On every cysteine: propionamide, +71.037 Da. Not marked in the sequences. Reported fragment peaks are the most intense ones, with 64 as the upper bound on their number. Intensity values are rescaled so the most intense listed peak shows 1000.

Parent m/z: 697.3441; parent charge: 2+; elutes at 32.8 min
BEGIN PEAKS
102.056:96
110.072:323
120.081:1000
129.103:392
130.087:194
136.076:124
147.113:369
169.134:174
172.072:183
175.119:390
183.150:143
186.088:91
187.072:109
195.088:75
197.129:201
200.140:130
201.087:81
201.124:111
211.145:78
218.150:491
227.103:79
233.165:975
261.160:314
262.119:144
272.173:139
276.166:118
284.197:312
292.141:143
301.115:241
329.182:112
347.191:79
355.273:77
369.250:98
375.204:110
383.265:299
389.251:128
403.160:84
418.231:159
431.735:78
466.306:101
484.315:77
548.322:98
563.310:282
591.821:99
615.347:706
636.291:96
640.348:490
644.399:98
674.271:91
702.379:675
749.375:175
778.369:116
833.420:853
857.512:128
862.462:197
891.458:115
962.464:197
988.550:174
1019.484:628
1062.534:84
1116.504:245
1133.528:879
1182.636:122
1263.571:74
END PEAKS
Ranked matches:
1) LFNGEMSPEITR 0.99
Elemental formula: C60H96N16O20S
Calculated mass: 1392.6708 Da
Share of listed intensity explained: 53%
Cleavages seen: 9 of 11
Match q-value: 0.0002
Observed mass: 1392.674 Da
Order not shown by the fragments: L1-F2, P8-E9
Peak identities: 175.119 [y1 +R]; 276.166 [y2 +T]; 389.251 [y3 +I]; 615.347 [y5 +PE]; 702.379 [y6 +S]; 833.420 [y7 +M]; 962.464 [y8 +E]; 1019.484 [y9 +G]; 1133.528 [y10 +N]; 261.160 [b2 +LF]; 375.204 [b3 +N]; 1116.504 [y10-NH3]; 1263.571 [y11-NH3]; 233.165 [a2]; 172.072 [int. NG]; 187.072 [int. GE]; 227.103 [int. PE]; 262.119 [int. FN]; 301.115 [int. NGE]; 102.056 [E immonium]; 120.081 [F immonium]

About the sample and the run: Proteins were subjected to digestion with trypsin. Mass spectrometer: Q Exactive.